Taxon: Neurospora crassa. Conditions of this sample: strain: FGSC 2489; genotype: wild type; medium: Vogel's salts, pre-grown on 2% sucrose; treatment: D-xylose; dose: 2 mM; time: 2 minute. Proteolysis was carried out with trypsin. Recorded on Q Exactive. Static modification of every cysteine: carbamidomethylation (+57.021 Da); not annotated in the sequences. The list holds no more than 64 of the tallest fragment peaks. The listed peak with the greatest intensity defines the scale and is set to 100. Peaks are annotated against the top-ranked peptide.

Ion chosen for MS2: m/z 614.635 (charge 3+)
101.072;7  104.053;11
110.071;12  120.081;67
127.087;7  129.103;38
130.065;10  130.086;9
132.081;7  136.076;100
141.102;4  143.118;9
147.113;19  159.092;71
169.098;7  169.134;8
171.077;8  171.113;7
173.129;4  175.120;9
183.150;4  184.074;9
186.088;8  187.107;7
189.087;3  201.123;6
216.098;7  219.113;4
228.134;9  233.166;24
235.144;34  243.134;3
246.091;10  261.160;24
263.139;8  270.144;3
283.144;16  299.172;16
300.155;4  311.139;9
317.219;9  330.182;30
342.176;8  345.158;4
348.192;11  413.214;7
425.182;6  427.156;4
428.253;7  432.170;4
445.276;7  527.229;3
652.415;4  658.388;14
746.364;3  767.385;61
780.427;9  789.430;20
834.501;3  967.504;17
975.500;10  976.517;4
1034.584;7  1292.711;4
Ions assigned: Q immonium = 101.072, M immonium = 104.053, F immonium = 120.081, y1-H2O = 129.103, y1-NH3 = 130.086, Y immonium = 136.076, internal-AV-CO = 143.118, y1 = 147.113, W immonium = 159.092, internal-AV = 171.113, internal-NT = 216.098, internal-NI = 228.134, internal-MN = 246.091, a2 = 283.144, internal-VQA = 299.172, b2 = 311.139, y3 = 317.219, internal-NNI = 342.176, internal-MNV = 345.158, internal-NVQA = 413.214, b3 = 425.182, y4-NH3 = 428.253, internal-WMN = 432.170, y4 = 445.276, y6 = 658.388, y7 = 789.430, y8 = 975.500
What it could be:
- YFNTNNIWMNVQAVK [very high, 99%]
Modified residues: none
Monoisotopic mass: 1840.8930 Da
Intensity explained: 57%
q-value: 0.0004
Species: Neurospora crassa
Measured neutral mass: 1840.883 Da
Residues whose order the peaks leave open: Y1-F2, T4-I7, N10-V11, A13-V14